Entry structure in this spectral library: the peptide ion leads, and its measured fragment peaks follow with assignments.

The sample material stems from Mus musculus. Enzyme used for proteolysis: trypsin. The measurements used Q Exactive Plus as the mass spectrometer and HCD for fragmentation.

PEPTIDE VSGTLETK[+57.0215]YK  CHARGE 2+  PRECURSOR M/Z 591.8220
84.045;41 [E-H2O immonium]
84.081;52 [K-NH3 immonium]
86.097;100 [L/I immonium]
97.471;15
101.071;31
102.055;14 [E immonium]
110.071;81
112.051;13
112.087;11
129.102;66 [y1-H2O]
130.086;38 [y1-NH3]
131.081;14 [internal GT-CO]
133.043;18
136.075;34 [Y immonium]
141.102;19
147.112;62 [y1]
159.076;16 [internal GT]
159.112;74 [a2]
169.097;23 [b2-H2O]
175.119;54
186.123;26
187.107;55 [b2]
187.143;16 [internal TL-CO]
197.128;15 [internal TL-H2O]
201.122;17
215.139;15 [internal TL]
221.103;81
226.118;36 [b3-H2O]
228.097;13 [internal SGT-H2O]
237.122;15
243.133;19 [internal LE]
244.164;11
246.107;22 [internal SGT]
270.144;19
272.170;15
287.170;12 [internal TK[+57.0215]]
288.202;12
300.153;16
310.175;18 [y2]
313.187;13
327.164;14 [b4-H2O]
341.180;18
345.175;17 [b4]
395.683;15
461.250;15 [y7-H2O^2+]
495.295;26 [y3]
498.770;23 [y8^2+]
520.273;20
533.284;24 [y9-H2O^2+]
538.776;64
542.283;30 [y9^2+]
542.717;15
573.287;20
574.277;13
596.338;71 [y4]
597.319;12
707.379;18
725.381;86 [y5]
763.400;11
838.465;64 [y6]
858.449;16
939.508;16 [y7]
996.534;73 [y8]
1083.567;56 [y9]
Match confidence: fairly confident, 90%

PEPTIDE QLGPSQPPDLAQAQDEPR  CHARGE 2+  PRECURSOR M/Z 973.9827
136.075;12
147.112;6
148.519;5
155.081;6 [internal GP]
159.091;9
175.119;19 [y1]
185.092;5 [internal PS]
197.128;5
201.123;6
272.124;5
272.171;17 [y2]
278.113;9
295.141;5 [internal PSQ-H2O]
313.114;6
313.150;6 [internal PSQ]
331.125;8
333.192;32
334.154;6
352.162;6
370.172;6 [internal GPSQ]
393.139;10
401.214;7 [y3]
448.221;7
465.244;6 [b5-H2O]
466.234;7 [b5-NH3]
476.175;9
480.263;15
490.263;9
494.189;10
506.882;6
581.308;12
593.303;8 [b6-H2O]
613.266;7
623.247;9
641.259;8
644.307;5 [y5]
668.826;39 [y12^2+]
696.335;8
696.885;21
697.395;17
707.310;5
715.338;8 [y6]
725.326;5
753.052;11
827.345;7
843.396;7 [y7]
876.414;6
902.483;69
914.443;8 [y8]
955.454;6
956.439;8
964.483;5
964.982;22 [precursor-H2O^2+]
1010.547;8
1027.518;16 [y9]
1044.495;39
1142.544;7 [y10]
1184.604;6
1239.592;18 [y11]
1311.652;5
1319.626;6 [y12-NH3]
1336.647;100 [y12]
1447.675;13 [y13-NH3]
1705.816;6 [y16]
Match confidence: confident, 99%

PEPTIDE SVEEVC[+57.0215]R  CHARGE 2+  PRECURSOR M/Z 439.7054
70.066;25
72.081;41 [V immonium]
74.060;12
75.056;2
84.045;11 [E-H2O immonium]
84.081;12
86.097;40
87.056;6
98.096;2
101.071;9
102.055;9 [E immonium]
110.071;11
112.087;4 [R-NH3 immonium]
114.091;5
115.087;4
120.081;3
127.087;2
129.066;6
129.102;16
130.086;9
133.043;4 [C(cam) immonium]
136.075;8
141.102;3
143.117;38
147.112;12
155.081;2
156.076;3
158.092;4 [y1-NH3]
159.078;2
159.112;100 [a2]
169.096;3 [b2-H2O]
171.112;10
173.092;2
173.128;3
175.119;19 [y1]
187.107;20 [b2]
187.143;13
199.107;4
199.180;3
201.123;4
203.102;3
213.098;3
215.138;3
226.117;2
231.096;4 [internal EE-CO]
232.140;4
241.082;3 [internal EE-H2O]
244.165;4
246.179;2
259.092;3 [internal EE]
262.138;2
270.145;3
272.159;3
318.122;6 [y2-NH3]
335.148;9 [y2]
353.198;3
417.190;2 [y3-NH3]
434.217;12 [y3]
488.233;3
563.259;13 [y4]
674.290;5 [y5-H2O]
692.301;34 [y5]
706.358;2
707.361;5
Match confidence: confident, 99%